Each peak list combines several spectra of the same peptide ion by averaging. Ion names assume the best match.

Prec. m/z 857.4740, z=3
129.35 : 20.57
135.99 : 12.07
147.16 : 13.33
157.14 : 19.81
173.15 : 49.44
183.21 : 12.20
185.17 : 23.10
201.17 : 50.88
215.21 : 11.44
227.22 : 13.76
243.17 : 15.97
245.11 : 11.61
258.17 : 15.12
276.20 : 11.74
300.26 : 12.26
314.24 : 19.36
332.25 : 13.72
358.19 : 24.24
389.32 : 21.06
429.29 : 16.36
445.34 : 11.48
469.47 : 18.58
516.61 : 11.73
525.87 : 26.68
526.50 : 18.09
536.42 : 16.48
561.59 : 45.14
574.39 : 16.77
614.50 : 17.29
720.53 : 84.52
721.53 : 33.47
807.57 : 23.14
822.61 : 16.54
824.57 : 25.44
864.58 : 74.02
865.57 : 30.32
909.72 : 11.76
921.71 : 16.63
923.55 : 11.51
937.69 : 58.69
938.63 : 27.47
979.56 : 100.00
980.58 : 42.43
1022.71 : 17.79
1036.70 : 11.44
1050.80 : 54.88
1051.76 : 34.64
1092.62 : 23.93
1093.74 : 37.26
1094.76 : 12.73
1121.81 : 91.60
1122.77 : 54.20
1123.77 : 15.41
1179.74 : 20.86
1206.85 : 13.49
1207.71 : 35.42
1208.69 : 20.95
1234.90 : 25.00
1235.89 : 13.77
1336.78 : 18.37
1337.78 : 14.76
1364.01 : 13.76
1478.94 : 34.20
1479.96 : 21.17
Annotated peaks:
| m/z | ion |
|---|---|
| 147.16 | y1 +K |
| 276.20 | y2 +E |
| 389.32 | y3 +L |
| 536.42 | y4 +F |
| 720.53 | y6 +PS |
| 807.57 | y7 +S |
| 864.58 | y8 +G |
| 979.56 | y9 +D |
| 1092.62 | y10 +I |
| 1207.71 | y11 +D |
| 1336.78 | y12 +E |
| 201.17 | b2 +SL |
| 300.26 | b3 +V |
| 614.50 | b6 +TGR |
| 824.57 | b8 +PI |
| 937.69 | b9 +L |
| 469.47 | b9²⁺ |
| 1050.80 | b10 +L |
| 525.87 | b10²⁺ |
| 1121.81 | b11 +A |
| 561.59 | b11²⁺ |
| 1234.90 | b12 +L |
| 1364.01 | b13 +E |
| 1478.94 | b14 +D |
| 258.17 | y2-H2O |
| 921.71 | y17-H2O²⁺ |
| 183.21 | b2-H2O |
| 173.15 | a2 |
| 909.72 | a9 |
| 721.53 | y6 M+1 |
| 865.57 | y8 M+1 |
| 938.63 | b9 M+1 |
| 980.58 | y9 M+1 |
| 1051.76 | b10 M+1 |
| 1122.77 | b11 M+1 |
| 1208.69 | y11 M+1 |
| 1235.89 | b12 M+1 |
| 1337.78 | y12 M+1 |
| 1479.96 | b14 M+1 |
Top hit: SLVTGRPILLALEDIDGSPSFLEK
Est. probability: 0.99
Chemical formula: C116H192N28O37
Calculated mass: 2569.4003 Da
Intensity explained: 76%
Cleavages seen: 18 of 23
Residues the ladder does not order: S1-L2, T4-R6, P7-I8, P19-S20

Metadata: The biological source of the sample is Zea mays. Fragmentation by HCD. Expect fragment mass errors of up to 0.5 m/z.